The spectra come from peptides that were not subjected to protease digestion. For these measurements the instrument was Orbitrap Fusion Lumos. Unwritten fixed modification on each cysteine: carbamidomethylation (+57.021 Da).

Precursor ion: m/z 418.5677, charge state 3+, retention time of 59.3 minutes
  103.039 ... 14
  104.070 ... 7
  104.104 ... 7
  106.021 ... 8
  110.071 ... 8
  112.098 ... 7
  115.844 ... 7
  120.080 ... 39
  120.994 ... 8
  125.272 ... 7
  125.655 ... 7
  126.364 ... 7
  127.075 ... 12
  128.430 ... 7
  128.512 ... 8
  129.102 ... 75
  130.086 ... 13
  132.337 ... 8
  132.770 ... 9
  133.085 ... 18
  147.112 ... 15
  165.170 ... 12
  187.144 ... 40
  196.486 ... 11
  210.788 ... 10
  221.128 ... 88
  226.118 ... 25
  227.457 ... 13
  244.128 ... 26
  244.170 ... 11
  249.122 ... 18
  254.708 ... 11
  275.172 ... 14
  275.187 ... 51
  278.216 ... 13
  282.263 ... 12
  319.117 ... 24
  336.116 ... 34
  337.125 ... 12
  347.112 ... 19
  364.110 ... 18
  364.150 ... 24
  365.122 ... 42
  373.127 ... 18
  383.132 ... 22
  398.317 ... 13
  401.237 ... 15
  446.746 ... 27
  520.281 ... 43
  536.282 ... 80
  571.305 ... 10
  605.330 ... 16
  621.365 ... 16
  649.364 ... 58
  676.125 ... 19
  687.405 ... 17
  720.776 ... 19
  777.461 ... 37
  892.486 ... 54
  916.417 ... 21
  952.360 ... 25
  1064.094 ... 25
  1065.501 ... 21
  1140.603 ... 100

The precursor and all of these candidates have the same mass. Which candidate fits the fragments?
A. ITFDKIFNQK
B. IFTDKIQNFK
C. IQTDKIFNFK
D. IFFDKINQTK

A fits best. Matched b and y ions per candidate: 10 for A, 8 for B, 2 for C and 2 for D.

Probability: 0.99
Peaks accounted for:
- 120.080: Imm-F
- 129.102: y1-H2O
- 130.086: y1-NH3
- 147.112: y1
- 187.144: a2
- 275.172: y2
- 364.150: TFD internal
- 446.746: y7²⁺
- 520.281: y8²⁺
- 536.282: y4
- 605.330: b5
- 649.364: y5
- 777.461: y6
- 892.486: y7
- 1140.603: y9